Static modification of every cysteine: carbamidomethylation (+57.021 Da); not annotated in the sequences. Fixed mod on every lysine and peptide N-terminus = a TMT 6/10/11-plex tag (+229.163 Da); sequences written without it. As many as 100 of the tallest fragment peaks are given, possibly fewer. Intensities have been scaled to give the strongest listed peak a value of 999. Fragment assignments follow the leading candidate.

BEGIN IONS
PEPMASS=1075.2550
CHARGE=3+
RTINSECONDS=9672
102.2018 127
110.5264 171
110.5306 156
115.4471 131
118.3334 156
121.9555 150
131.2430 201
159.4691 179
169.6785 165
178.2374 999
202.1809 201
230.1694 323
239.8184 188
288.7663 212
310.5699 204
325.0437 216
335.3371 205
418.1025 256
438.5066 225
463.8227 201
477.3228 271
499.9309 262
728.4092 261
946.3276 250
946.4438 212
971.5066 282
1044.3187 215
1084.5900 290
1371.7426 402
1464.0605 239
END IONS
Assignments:
  1371.74 y10
  230.17 cleaved tag
  1084.59 b9
  971.51 b8
  477.32 y2
  728.41 b6
Top hit: VGDGGLWGLVNNAGISIPSAPNEWLTK [toss-up]
Precursor neutral mass: 3222.743 Da

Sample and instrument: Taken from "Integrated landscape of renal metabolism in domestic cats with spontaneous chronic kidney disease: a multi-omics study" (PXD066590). The sample under study is from Felis catus. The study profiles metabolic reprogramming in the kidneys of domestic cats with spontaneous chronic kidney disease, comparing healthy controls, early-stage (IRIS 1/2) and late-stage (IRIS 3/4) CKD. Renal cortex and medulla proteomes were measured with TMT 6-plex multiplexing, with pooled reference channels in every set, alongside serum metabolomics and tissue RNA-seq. Sample conditions: material: kidney cortex. Enzymatic digestion was performed using trypsin. For these measurements the instrument was Orbitrap Fusion Lumos.